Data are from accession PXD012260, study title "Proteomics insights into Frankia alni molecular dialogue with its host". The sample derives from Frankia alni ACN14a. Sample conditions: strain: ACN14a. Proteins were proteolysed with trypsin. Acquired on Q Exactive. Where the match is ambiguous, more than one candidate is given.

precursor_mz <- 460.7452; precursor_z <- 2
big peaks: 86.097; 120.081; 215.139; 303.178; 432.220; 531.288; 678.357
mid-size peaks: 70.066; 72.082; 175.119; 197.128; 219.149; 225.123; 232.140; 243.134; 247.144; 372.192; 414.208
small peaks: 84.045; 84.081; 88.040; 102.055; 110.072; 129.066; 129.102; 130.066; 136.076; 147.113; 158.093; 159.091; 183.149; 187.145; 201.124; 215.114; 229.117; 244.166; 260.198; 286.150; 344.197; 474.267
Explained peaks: imm. V (72.082) | imm. E-H2O (84.045) | imm. L/I (86.097) | a1 (102.055) | imm. F (120.081) | internal-AG (129.066) | y1-NH3 (158.093) | y1 (175.119) | internal-VE-CO (201.124) | y2-NH3 (215.114) | a2 (215.139) | internal-FV-CO (219.149) | b2-H2O (225.123) | internal-VE (229.117) | y2 (232.140) | b2 (243.134) | internal-FV (247.144) | y3-NH3 (286.150) | y3 (303.178) | b3-H2O (372.192) | y4-H2O (414.208) | y4 (432.220) | y5 (531.288) | y6 (678.357)
ID: ELFVEAGR [0.99]
Modified residues: none | Elemental formula: C41H65N11O13 | Precursor mass error: -0.5 ppm | Protein: Dihydroxy-acid dehydratase (ilvD, Q0RAS3) | Taxon: Frankia alni